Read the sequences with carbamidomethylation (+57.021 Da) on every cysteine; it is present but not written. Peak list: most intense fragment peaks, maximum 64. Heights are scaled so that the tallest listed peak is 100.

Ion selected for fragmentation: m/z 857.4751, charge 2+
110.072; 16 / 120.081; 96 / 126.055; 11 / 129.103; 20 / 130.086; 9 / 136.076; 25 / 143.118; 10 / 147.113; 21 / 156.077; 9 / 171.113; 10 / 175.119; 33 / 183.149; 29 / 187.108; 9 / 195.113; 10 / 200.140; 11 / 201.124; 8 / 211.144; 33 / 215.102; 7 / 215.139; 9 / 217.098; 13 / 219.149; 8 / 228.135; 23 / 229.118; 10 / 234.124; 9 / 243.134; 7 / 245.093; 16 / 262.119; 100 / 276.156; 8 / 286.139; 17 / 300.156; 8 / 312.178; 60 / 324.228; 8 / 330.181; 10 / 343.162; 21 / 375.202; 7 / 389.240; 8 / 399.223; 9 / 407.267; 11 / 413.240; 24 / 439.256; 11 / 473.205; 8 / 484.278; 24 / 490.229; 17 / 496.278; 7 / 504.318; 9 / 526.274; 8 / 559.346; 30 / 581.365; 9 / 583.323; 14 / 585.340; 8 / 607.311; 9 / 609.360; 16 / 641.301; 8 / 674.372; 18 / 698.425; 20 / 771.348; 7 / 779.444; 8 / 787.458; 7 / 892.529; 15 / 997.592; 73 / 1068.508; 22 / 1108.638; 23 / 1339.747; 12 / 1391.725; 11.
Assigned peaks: 147.113 y1 +K | 276.156 y2 +E | 389.240 y3 +I | 559.346 y5 +GL | 674.372 y6 +D | 787.458 y7 +I | 997.592 y9 +PL | 1339.747 y12 +DVQ | 262.119 b2 +FN | 375.202 b3 +I | 490.229 b4 +D | 129.103 y1-H2O | 130.086 y1-NH3 | 1108.638 y10-NH3 | 245.093 b2-NH3 | 473.205 b4-NH3 | 234.124 a2 | 143.118 internal GL-CO | 171.113 internal GL | 183.149 internal PL-CO | 187.108 internal DV-CO | 200.140 internal NI-CO | 201.124 internal ID-CO | 211.144 internal PL | 215.102 internal DV | 215.139 internal IE-CO | 228.135 internal NI | 229.118 internal ID | 243.134 internal IE | 286.139 internal IDG | 324.228 internal PLI | 343.162 internal NID | 399.223 internal LIDG | 413.240 internal GLIE | 439.256 internal PLID | 496.278 internal PLIDG | 609.360 internal PLIDGL | 120.081 Imm-F
Rank 1: FNIDVQPLIDGLIEK
Assignment confidence: 0.99
PTMs: none | Formula: C79H128N18O24 | Calculated monoisotopic mass: 1712.9349 Da | Precursor neutral mass: 1712.936 Da | Order taken from the database: F1-N2, V5-Q6, P7-L8, G11-L12

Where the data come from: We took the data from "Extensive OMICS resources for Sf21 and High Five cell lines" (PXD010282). Organisms in this study: Spodoptera frugiperda and Trichoplusia ni. Proteins were digested with trypsin. Fragments with a clear isotope pattern were recalculated as singly charged ions.